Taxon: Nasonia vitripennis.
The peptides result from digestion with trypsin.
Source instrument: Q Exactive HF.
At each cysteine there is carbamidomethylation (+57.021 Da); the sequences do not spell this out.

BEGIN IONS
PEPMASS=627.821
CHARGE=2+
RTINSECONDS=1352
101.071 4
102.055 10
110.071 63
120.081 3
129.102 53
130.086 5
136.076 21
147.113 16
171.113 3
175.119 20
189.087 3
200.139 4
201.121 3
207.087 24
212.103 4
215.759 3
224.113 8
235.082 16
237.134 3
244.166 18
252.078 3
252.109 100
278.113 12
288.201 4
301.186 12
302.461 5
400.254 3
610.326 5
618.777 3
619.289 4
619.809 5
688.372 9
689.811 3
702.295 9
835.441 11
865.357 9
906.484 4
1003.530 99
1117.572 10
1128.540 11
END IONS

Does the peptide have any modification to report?
None to report.

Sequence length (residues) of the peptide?
It has 11 residues.

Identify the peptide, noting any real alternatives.
HNPAFSAVQQR
How sure: secure, 99%

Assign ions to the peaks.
{"101.071": "imm(Q)", "110.071": "imm(H)", "120.081": "imm(F)", "171.113": "int AV", "175.119": "y(1)", "212.103": "int NP", "224.113": "a(2)", "235.082": "b(2)-NH3", "252.109": "b(2)", "688.372": "y(6)", "835.441": "y(7)", "906.484": "y(8)", "1003.530": "y(9)", "1117.572": "y(10)"}

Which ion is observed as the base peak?
The peak at m/z 252.109 is b(2): the first 2 residues (HN), charge 1+.